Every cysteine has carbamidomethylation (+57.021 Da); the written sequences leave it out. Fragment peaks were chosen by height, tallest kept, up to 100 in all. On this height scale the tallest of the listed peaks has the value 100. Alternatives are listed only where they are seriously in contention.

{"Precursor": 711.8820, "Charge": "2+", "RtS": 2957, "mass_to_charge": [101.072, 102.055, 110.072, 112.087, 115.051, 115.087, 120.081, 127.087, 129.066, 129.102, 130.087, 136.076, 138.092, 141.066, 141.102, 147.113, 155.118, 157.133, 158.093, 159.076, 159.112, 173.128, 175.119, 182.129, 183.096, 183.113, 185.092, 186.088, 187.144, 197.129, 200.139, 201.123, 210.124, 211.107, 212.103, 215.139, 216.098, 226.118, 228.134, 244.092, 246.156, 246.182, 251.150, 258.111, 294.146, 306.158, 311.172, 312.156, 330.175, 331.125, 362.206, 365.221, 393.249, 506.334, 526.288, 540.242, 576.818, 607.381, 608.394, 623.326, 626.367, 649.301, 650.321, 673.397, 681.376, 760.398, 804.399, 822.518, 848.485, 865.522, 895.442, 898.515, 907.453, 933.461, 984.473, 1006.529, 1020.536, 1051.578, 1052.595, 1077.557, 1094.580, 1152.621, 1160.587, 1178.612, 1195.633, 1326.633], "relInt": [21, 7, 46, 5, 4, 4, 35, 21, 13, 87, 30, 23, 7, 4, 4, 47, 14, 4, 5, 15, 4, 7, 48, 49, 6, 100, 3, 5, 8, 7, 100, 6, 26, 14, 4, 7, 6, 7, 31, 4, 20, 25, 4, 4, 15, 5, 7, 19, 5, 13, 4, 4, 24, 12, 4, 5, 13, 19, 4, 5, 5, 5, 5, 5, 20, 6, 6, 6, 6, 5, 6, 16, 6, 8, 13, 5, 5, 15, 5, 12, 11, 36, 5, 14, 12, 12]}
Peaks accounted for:
101.072  a1
120.081  immonium F
129.102  y1-H2O
130.087  y1-NH3
147.113  y1
200.139  a2
210.124  b2-H2O
211.107  b2-NH3
216.098  TGG internal
228.134  b2
246.182  y2
311.172  b3-H2O
312.156  b3-NH3
331.125  TGGD internal
362.206  TLF internal
393.249  y3
506.334  y4
540.242  b6-H2O
607.381  y5
848.485  y7-NH3
865.522  y7
1020.536  y9-NH3
1077.557  y10-NH3
1094.580  y10
1178.612  y11-NH3
1195.633  y11
Possible identities:
1. QVTGGDSK[Carbamyl]TLFVK [probable, 90%]
Matched intensity: 46%
Order not fixed by the main ion series: Q1-V2, G4-D6, S7-K8

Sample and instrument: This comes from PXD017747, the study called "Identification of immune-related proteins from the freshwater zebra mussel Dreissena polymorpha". The sample originates from Dreissena polymorpha. For digestion, trypsin was used. Acquisition was done on Q Exactive HF.